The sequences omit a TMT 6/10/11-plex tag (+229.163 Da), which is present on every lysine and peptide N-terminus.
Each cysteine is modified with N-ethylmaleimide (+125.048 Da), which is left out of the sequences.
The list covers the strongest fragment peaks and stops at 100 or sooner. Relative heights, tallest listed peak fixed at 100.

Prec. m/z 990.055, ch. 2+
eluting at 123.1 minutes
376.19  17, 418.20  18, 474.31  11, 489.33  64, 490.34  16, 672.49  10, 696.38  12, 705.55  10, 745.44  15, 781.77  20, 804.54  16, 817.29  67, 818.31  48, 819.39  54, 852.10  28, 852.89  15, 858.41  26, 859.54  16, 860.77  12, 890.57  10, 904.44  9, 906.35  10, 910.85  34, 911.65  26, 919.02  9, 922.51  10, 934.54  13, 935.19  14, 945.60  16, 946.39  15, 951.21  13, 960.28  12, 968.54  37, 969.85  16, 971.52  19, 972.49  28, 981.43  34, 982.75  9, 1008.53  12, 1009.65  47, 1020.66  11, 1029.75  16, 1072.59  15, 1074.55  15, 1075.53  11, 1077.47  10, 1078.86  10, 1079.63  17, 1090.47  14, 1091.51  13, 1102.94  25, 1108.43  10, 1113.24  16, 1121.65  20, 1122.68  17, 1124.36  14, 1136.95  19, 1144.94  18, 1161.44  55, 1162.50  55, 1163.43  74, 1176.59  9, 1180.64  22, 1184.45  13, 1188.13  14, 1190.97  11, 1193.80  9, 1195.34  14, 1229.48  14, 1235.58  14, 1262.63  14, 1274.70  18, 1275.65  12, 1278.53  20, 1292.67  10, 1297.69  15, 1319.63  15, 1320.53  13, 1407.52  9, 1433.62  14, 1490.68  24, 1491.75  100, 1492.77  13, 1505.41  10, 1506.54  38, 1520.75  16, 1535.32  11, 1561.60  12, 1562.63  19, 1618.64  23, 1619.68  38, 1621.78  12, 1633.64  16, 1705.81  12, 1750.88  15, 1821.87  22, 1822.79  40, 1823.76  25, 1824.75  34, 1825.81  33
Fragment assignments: 376.19 (y1) | 489.33 (y2) | 705.55 (y4) | 804.54 (y5) | 1008.53 (y7) | 1121.65 (y8) | 745.44 (b4) | 858.41 (b5) | 971.52 (b6) | 1274.70 (b9) | 1490.68 (b11) | 934.54 (y6-NH3) | 981.43 (precursor-H2O 2+) | 490.34 (y2 13C) | 859.54 (b5 13C) | 1122.68 (y8 13C) | 1275.65 (b9 13C)
Candidate: TECGLLGFVTDLK
Confidence: 90%
Mods: only the fixed ones
Formula: C84[13C]8H149N17[15N]2O26S
Calculated mass: 1978.0851 Da
Backbone bonds with an ion: 7 of 12
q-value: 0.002
Protein: Plasma membrane calcium-transporting ATPase 4 (Atp2b4, Q6Q477)
Residues: 536-548
Protein's organism: Mus musculus
Precursor neutral mass: 1978.095 Da

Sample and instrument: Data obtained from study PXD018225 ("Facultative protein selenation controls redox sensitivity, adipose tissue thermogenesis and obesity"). The biological source of the sample is Mus musculus. The digest was prepared with trypsin. Mass spectrometer LTQ Orbitrap Velos, fragmentation CID. Fragment tolerance: 0.5 m/z.